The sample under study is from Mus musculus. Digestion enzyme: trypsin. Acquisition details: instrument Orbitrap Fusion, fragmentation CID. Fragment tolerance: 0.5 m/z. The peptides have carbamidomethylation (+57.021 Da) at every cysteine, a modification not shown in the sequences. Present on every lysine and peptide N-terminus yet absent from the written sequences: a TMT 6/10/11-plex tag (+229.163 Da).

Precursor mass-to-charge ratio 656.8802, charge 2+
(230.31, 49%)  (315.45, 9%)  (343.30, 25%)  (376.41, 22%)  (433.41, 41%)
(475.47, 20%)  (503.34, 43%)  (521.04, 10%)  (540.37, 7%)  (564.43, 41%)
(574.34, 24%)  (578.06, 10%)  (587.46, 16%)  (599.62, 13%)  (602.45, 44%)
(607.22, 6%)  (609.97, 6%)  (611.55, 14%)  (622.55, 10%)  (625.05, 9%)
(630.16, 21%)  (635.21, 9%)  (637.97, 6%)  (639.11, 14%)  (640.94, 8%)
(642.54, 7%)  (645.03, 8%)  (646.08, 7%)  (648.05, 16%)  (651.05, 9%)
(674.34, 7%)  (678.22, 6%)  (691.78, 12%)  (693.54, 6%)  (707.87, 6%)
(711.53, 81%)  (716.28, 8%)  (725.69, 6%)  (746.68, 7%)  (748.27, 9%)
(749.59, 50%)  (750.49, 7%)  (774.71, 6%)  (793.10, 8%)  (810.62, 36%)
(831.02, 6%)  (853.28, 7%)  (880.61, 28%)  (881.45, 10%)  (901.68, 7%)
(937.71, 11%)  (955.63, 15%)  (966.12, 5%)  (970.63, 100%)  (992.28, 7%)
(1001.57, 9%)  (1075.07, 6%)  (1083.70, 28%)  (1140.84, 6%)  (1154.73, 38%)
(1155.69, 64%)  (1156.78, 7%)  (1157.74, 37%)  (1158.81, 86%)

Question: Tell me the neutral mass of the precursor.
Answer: Evaluating 2 × (m/z − 1.00728) gives 1311.746 Da.

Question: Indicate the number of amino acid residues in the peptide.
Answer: Its length is 7 residues.

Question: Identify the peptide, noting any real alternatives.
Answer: {"LCVFMGK": "confident"}

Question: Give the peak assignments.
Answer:
ion	m/z
y1 +K	376.41
y2 +G	433.41
y3 +M	564.43
y4 +F	711.53
y5 +V	810.62
y6 +C	970.63
b1 +L	343.30
b2 +C	503.34
b3 +V	602.45
b4 +F	749.59
b5 +M	880.61
b6 +G	937.71
y4-H2O	693.54
a1	315.45
a2	475.47
a3	574.34
prec-H2O++	648.05
b4 isotope	750.49
b5 isotope	881.45

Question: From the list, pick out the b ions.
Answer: b1, b2, b3, b4, b5 and b6.